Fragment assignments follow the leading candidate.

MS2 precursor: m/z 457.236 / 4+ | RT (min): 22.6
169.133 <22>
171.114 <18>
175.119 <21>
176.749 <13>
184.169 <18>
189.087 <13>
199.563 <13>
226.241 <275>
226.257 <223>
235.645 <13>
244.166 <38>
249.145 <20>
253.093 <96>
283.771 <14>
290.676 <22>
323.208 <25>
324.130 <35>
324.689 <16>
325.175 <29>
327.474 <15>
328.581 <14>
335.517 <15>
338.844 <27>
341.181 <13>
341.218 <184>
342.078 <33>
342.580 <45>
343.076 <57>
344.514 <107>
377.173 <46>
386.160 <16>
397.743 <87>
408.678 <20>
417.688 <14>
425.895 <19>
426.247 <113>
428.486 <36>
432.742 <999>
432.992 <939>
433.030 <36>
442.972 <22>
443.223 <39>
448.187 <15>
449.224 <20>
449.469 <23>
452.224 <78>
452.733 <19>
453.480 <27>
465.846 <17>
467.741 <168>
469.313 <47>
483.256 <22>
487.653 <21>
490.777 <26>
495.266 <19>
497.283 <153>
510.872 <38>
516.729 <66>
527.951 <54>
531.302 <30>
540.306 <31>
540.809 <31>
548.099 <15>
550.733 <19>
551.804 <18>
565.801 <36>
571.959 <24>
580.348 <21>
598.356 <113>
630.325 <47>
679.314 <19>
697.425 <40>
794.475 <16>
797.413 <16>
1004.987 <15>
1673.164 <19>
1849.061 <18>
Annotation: 244.166 y2; 341.218 y3; 171.114 y3(2+); 469.313 y4; 598.356 y5; 697.425 y6; 794.475 y7; 397.743 y7(2+); 490.777 y9(2+); 540.306 y10(2+); 253.093 b2; 324.130 b3; 452.224 b4; 516.729 b9(2+); 377.173 b10(3+); 679.314 b12(2+); 323.208 y3-18; 580.348 y5-18; 290.676 y5-18(2+); 531.302 y10-18(2+); 325.175 b6-98(2+); 467.741 b9-98(2+); 565.801 b11-98(2+); 630.325 b12-98(2+); 432.742 parent-98(4+); 452.733 parent-18(4+); 432.992 parent-98(4+)+i; 540.809 y10(2+)+i
Proposed peptide: HDAKS(ph)KVDAPVEKPPK
Match confidence: high, 99%
Other candidates: none
Calculated monoisotopic mass: 1824.9135 Da
Share of listed intensity explained: 64%
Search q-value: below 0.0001
Residues whose order the peaks leave open: H1-D2, S5-K6, D8-A9, P15-K16

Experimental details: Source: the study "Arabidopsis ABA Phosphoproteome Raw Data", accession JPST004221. Sampled organism(s): Arabidopsis thaliana. Recorded for this sample: strain: Col-0; genotype: wild type; material: shoot; treatment: abscisic acid (ABA); dose: 50 µM; time: 90 min; extract: phosphopeptide enrichment (HAMMOC). Protease for the digest: trypsin. Instrument and fragmentation method: Q Exactive, HCD.